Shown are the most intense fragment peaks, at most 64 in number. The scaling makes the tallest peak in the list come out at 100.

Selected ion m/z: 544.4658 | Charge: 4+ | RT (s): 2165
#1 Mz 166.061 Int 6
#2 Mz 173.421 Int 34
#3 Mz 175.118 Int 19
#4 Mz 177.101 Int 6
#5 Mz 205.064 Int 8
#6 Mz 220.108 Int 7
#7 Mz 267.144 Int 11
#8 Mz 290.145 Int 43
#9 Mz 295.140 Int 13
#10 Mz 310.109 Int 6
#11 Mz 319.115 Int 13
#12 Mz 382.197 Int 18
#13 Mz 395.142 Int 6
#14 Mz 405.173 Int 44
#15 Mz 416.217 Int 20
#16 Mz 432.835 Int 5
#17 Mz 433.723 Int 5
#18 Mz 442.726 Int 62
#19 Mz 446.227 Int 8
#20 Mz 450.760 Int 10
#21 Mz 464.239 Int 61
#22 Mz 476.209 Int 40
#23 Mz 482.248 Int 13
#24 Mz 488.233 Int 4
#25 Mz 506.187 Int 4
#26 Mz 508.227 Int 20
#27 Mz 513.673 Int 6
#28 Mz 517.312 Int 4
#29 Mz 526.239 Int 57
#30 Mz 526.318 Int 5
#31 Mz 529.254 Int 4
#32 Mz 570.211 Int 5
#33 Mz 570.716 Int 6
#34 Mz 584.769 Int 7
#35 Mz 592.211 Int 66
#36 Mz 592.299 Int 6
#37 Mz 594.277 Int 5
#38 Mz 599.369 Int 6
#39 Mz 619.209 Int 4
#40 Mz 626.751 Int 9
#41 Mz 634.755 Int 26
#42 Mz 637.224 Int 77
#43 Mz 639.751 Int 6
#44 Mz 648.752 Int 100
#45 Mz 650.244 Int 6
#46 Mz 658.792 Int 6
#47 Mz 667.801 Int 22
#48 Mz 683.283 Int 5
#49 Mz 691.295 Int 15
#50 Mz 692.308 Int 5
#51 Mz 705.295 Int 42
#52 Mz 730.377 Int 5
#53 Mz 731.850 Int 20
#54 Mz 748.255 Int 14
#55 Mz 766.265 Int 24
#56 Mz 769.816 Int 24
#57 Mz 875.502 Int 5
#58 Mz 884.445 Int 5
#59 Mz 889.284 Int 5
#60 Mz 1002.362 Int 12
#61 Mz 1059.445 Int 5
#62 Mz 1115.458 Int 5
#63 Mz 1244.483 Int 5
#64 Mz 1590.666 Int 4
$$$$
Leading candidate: VHK(+58.01)EC(+58.01)C(+58.01)HGDLLEC(+58.01)ADDR
Assignment confidence: 50%
Lower-ranked matches: -
Neutral mass: 2173.834 Da
Ion assignments:
| m/z | ion |
|---|---|
| 175.118 | y1 |
| 290.145 | y2 |
| 405.173 | y3 |
| 476.209 | y4 |
| 637.224 | y5 |
| 319.115 | y5++ |
| 766.265 | y6 |
| 506.187 | b7++ |
| 592.211 | b9++ |
| 395.142 | b9+++ |
| 648.752 | b10++ |
| 432.835 | b10+++ |
| 705.295 | b11++ |
| 769.816 | b12++ |
| 619.209 | y5-H2O |
| 310.109 | y5-H2O++ |
| 748.255 | y6-H2O |
| 639.751 | b10-H2O++ |

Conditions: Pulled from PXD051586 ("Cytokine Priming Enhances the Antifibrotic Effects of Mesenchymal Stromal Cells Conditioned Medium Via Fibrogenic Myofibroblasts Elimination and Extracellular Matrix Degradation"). The sample derives from Homo sapiens. Sample details: strain: adipose-derived mesenchymal stromal cells; material: conditioned medium; treatment: none (resting); extract: proteins retained on 3 kDa filter. Proteolytic enzyme: trypsin. Source instrument: Orbitrap Fusion.